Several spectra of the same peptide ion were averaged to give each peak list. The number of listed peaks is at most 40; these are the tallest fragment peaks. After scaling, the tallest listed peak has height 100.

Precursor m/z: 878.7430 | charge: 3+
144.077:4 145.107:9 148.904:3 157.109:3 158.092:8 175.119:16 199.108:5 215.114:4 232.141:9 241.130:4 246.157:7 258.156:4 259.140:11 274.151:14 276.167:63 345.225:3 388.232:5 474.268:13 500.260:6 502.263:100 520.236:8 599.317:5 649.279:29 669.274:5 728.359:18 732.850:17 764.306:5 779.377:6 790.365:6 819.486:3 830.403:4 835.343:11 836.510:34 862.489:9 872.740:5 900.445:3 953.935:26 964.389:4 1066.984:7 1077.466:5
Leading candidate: [iTRAQ4plex]-EVEPEPTEDK[iTRAQ4plex]DLEADEEDTR (confident)
Chemical formula: C103[13C]6H172N26[15N]2O47; Calculated mass: 2633.2072 Da; Explained intensity: 85%; Bonds covered: 14 of 19; Order not shown by the fragments: V2-E3, P6-E8, K10-D11, E17-D18
Assignments:
175.119  y1
276.167  y2
520.236  y4
649.279  y5
764.306  y6
835.343  y7
964.389  y8
1077.466  y9
732.850  y11^2+
790.365  y12^2+
953.935  y15^2+
1066.984  y17^2+
274.151  b1
502.263  b3
599.317  b4
728.359  b5
779.377  b11^2+
900.445  b13^2+
157.109  y1-H2O
158.092  y1-NH3
258.156  y2-H2O
259.140  y2-NH3
246.157  a1
345.225  a2
474.268  a3
872.740  precursor-H2O^3+
199.108  internal-PT
388.232  internal-DK[iTRAQ4plex]
669.274  internal-PEPTED
830.403  internal-PTEDK[iTRAQ4plex]D
145.107  cleaved tag

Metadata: Species of origin: Plasmodium falciparum. Fragmentation was done with HCD.